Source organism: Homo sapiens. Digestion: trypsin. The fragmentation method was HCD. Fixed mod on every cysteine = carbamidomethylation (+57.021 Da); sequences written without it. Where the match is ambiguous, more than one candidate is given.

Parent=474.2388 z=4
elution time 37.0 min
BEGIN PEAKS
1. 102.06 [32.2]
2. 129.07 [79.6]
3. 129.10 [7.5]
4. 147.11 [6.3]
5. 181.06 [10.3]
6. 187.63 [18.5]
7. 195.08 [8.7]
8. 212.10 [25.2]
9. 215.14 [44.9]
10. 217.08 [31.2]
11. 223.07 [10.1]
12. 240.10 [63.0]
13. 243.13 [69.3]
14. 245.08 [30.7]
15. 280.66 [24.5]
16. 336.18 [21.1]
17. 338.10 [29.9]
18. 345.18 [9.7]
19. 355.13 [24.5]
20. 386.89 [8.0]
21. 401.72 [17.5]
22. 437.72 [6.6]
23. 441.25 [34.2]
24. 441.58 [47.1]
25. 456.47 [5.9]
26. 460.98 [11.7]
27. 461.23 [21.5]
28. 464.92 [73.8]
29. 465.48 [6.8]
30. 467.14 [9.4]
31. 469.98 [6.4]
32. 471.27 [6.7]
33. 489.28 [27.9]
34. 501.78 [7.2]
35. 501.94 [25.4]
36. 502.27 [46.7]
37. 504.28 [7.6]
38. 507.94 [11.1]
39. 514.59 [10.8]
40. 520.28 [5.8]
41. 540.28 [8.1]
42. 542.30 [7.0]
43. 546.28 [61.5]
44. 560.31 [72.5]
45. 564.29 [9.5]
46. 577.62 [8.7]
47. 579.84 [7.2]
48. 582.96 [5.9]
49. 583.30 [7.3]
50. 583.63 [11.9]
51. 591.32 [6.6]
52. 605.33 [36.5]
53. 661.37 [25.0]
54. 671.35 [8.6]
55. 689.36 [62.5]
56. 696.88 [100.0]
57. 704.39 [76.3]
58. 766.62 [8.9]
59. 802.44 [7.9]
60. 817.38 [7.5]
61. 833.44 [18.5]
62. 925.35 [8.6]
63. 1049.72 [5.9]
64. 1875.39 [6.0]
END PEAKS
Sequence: EQDEAYRLSLEADRAK, 0.99
PTMs: none | Precursor error: +1.7 ppm | Matched intensity: 64% | From protein: FAS-associated factor 1 (FAF1, Q9UNN5) | Position in protein: 510-525 | Taxon: Homo sapiens | Observed mass: 1892.926 Da | Residues whose order the peaks leave open: E1-Q2, L8-S9, R14-A15
Fragment annotation: {"a1": 102.06, "y1-H2O": 129.10, "y1": 147.11, "y3²⁺": 187.63, "internal LE-CO": 215.14, "internal DE-CO": 217.08, "b2-H2O": 240.10, "internal LE": 243.13, "internal DE": 245.08, "y5²⁺": 280.66, "y6-H2O²⁺": 336.18, "y6²⁺": 345.18, "b3-H2O": 355.13, "y10³⁺": 386.89, "y7²⁺": 401.72, "y11³⁺": 441.25, "y11³⁺+i": 441.58, "y12³⁺": 464.92, "precursor-NH3⁴⁺": 469.98, "y4-H2O": 471.27, "y4": 489.28, "y9²⁺": 501.78, "y13³⁺": 507.94, "y5-H2O": 542.30, "y14³⁺": 546.28, "y5": 560.31, "y10²⁺": 579.84, "y11²⁺": 661.37, "y6-H2O": 671.35, "y6": 689.36, "y12²⁺": 696.88, "y7": 802.44}